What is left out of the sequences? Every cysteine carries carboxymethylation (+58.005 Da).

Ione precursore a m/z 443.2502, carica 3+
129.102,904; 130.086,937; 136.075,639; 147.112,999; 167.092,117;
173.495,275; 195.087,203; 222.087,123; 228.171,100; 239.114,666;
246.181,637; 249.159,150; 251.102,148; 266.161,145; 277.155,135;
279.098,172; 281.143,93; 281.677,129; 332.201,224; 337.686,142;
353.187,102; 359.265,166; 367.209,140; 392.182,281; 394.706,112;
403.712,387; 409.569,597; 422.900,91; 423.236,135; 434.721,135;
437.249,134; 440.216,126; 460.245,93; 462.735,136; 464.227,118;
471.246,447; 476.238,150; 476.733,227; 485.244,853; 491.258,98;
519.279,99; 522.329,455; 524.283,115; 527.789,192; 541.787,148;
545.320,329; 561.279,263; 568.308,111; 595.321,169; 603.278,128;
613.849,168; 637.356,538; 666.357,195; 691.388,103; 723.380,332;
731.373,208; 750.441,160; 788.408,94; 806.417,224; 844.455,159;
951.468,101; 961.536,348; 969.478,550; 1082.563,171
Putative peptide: THKPNLDYIVK
Probability: 0.99
Mods: none | Precursor error: -0.6 ppm | Explained intensity: 76% | Bond coverage: 9 of 10 | Precursor neutral mass: 1326.729 Da
Ions assigned:
mz,ion
147.112,y1
246.181,y2
359.265,y3
522.329,y4
637.356,y5
750.441,y6
961.536,y8
545.320,y9^2
613.849,y10^2
409.569,y10^3
239.114,b2
367.209,b3
691.388,b6
806.417,b7
403.712,b7^2
969.478,b8
485.244,b8^2
1082.563,b9
541.787,b9^2
129.102,y1-H2O
130.086,y1-NH3
228.171,y2-H2O
561.279,b5-NH3
281.143,b5-NH3^2
337.686,b6-NH3^2
788.408,b7-H2O
394.706,b7-H2O^2
951.468,b8-H2O
476.238,b8-H2O^2
476.733,b8-NH3^2
437.249,parent-H2O^3
249.159,internal YI-CO
251.102,internal DY-CO
266.161,internal HK
277.155,internal YI
279.098,internal DY
392.182,internal LDY
440.216,internal PNLD
603.278,internal PNLDY
136.075,imm Y

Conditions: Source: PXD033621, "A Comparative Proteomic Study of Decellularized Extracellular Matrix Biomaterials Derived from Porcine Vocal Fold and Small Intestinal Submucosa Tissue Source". Origin (species): Sus scrofa. Recorded for this sample: material: small intestinal submucosa; treatment: decellularized (commercial). The sample was digested using trypsin. Note that the instrument was Orbitrap Fusion.